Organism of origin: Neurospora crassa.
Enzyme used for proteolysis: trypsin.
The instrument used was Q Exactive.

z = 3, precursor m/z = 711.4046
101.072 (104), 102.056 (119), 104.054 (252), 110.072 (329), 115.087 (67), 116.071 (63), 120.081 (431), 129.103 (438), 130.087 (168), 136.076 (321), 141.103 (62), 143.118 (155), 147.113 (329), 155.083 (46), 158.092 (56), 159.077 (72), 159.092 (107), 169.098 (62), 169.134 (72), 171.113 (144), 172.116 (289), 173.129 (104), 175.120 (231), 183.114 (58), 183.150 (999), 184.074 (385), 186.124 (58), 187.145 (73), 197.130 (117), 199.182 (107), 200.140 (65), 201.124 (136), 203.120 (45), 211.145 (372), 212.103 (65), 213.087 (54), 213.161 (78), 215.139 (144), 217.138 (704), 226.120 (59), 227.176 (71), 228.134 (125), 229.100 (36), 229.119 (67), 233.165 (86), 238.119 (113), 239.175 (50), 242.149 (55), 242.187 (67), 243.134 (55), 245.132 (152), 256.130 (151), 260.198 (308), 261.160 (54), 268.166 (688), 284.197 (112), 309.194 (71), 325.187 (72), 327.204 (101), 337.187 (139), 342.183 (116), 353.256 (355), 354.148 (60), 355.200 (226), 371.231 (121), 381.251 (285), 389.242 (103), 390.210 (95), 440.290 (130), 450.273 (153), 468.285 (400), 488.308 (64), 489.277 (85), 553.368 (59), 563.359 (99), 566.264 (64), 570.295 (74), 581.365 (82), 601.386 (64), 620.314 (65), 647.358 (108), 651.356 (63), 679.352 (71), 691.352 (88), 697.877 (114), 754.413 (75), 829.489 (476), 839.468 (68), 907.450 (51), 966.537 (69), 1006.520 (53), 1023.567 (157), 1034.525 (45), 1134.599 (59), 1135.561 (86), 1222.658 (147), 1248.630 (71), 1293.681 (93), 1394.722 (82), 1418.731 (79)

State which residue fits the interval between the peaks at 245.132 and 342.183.
The gap equals 97.051 and corresponds to proline (P), which has a residue mass of 97.053.

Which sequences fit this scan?
MLPLGILTAAQGHPMLVELK (confidence 99%)

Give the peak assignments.
a(2) 217.138
PLG internal 268.166
y(7) 829.489
y(1)-18 129.103
y(1) 147.113
imm. H 110.072
y(2) 260.198
LPLG internal 381.251
imm. M 104.054
y(1)-17 130.087
y(9) 1023.567
b(2) 245.132
y(11) 1222.658
y(3)-18 371.231
imm. E 102.056
b(3) 342.183
y(13)(2+) 697.877
LGI internal 284.197
y(12)(2+) 647.358
imm. Q 101.072
y(3) 389.242
y(12) 1293.681
y(13) 1394.722
y(14)(2+) 754.413
PMLVE internal 570.295
y(8) 966.537
y(16)(2+) 839.468
y(2)-18 242.187
y(4) 488.308
y(5) 601.386
y(10)-17 1134.599
y(9)-17 1006.520

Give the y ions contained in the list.
y1, y2, y3, y4, y5, y7, y8, y9, y11, y12, y13, y14 and y16.

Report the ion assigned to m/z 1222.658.
That's y(11) at m/z 1222.658, in other words the last 11 residues (AQGHPMLVELK), charge 1+.

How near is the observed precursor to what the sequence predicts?
The calculated m/z equals 711.4039; accordingly, the error equals +1.0 ppm.

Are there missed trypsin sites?
The peptide contains none.